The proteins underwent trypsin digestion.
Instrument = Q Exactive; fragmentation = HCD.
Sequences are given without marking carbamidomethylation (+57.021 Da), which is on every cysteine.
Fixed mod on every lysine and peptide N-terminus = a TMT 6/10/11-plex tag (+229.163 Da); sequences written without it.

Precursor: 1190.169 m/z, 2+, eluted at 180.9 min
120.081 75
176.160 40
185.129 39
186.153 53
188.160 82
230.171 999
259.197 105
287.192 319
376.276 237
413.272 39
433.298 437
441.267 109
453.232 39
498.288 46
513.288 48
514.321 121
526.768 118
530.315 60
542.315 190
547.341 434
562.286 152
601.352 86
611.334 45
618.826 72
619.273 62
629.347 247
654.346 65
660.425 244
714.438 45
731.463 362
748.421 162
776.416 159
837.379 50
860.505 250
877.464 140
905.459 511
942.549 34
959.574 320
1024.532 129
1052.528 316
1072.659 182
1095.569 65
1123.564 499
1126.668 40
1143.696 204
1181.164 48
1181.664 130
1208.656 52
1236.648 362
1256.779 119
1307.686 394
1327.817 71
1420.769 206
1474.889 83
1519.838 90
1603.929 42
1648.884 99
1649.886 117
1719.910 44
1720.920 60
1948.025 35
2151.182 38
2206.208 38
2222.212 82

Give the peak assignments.
376.276	y1
433.298	y2
547.341	y3
660.425	y4
731.463	y5
860.505	y6
959.574	y7
1072.659	y8
1143.696	y9
1256.779	y10
1327.817	y11
1474.889	y12
1603.929	y13
287.192	b1
441.267	b3
542.315	b4
629.347	b5
776.416	b6
905.459	b7
1052.528	b8
1123.564	b9
1236.648	b10
1307.686	b11
1420.769	b12
1519.838	b13
1648.884	b14
1719.910	b15
530.315	y3-NH3
714.438	y5-NH3
942.549	y7-NH3
1126.668	y9-NH3
611.334	b5-H2O
259.197	a1
413.272	a3
514.321	a4
601.352	a5
748.421	a6
877.464	a7
1024.532	a8
1095.569	a9
1208.656	a10
1181.164	precursor-H2O++
1181.664	precursor-NH3++
185.129	int AL
619.273	int PGTSFE
120.081	imm F
230.171	tag ion
1649.886	b14 M+1
1720.920	b15 M+1

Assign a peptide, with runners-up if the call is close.
GPGTSFEFALAIVEALNGK (prob. 99%)